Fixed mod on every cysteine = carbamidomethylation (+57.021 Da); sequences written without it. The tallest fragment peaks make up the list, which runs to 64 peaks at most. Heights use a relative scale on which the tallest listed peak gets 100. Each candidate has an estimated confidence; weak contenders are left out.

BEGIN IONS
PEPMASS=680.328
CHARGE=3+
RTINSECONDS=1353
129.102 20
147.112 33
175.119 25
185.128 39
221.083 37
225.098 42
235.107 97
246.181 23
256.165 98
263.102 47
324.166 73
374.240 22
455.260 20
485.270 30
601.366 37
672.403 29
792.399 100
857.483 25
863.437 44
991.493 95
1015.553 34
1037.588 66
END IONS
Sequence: DFVNCM(+15.99)GALTGGQAVQQVK [90%]
Elemental formula: C85H139N25O29S2; Monoisotopic mass: 2037.9612 Da; Matched intensity: 40%; Bonds covered: 8 of 18; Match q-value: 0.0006; Precursor neutral mass: 2037.962 Da
Matched peaks: y1-H2O (129.102); y1 (147.112); a2 (235.107); y2 (246.181); b2 (263.102); y3 (374.240); internal-VQQV (455.260); y4-NH3 (485.270); y5 (601.366); y6 (672.403); y8 (857.483); y10 (1015.553)

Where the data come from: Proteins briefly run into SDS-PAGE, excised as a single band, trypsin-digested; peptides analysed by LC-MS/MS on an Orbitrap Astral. Experimental condition: material: biological traces on historical clothing; extract: SDS-PAGE single band, trypsin digest. Enzymatic digestion was performed using trypsin. Data were collected on Orbitrap Astral.